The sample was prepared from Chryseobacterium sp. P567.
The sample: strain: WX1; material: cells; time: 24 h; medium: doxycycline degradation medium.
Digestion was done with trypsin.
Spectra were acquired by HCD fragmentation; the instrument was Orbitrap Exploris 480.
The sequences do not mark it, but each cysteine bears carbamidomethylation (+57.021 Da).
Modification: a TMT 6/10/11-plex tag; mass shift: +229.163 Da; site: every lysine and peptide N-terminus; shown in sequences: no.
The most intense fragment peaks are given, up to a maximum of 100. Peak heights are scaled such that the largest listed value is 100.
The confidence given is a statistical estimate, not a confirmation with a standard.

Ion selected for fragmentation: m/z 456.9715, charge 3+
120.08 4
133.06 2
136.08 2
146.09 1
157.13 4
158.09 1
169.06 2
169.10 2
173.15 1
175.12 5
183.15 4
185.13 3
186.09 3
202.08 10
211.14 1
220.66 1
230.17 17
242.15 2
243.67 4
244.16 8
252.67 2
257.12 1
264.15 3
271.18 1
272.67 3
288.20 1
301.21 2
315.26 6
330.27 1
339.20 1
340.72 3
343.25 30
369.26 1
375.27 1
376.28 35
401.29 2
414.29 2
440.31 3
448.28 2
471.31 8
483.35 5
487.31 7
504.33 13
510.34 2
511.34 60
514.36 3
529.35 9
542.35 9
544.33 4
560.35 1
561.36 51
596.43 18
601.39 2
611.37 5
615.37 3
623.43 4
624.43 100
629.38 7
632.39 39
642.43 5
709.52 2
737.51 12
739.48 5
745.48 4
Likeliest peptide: LPAIIAGQK
Est. probability: 99%
Mods: only the fixed ones | Elemental formula: C58[13C]8H115N13[15N]2O15 | Calculated mass: 1367.8906 Da | Error: +1.5 ppm | Intensity explained: 79% | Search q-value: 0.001 | Source protein: Electron transfer flavoprotein subunit beta (EG352_04245, A0A1Z3W0R9) | Location: 168-176 | Measured neutral mass: 1367.893 Da
Interpreted peaks: b4 at 624.43, b3 at 511.34, y3 at 561.36, y4 at 632.39, y1 at 376.28, b1 at 343.25, a4 at 596.43, whole tag at 230.17, y2 at 504.33, b5 at 737.51, y2-NH3++ at 244.16, y2-NH3 at 487.31, a1 at 315.26, a3 at 483.35, y5 at 745.48, y3-NH3 at 544.33, internal AI-CO at 157.13, internal AI at 185.13, y4-NH3 at 615.37, internal GQ at 186.09, b2 at 440.31, y3-NH3++ at 272.67, y2++ at 252.67, internal PA at 169.10, internal IAG at 242.15, a5 at 709.52, internal GQ-CO at 158.09, internal AGQ at 257.12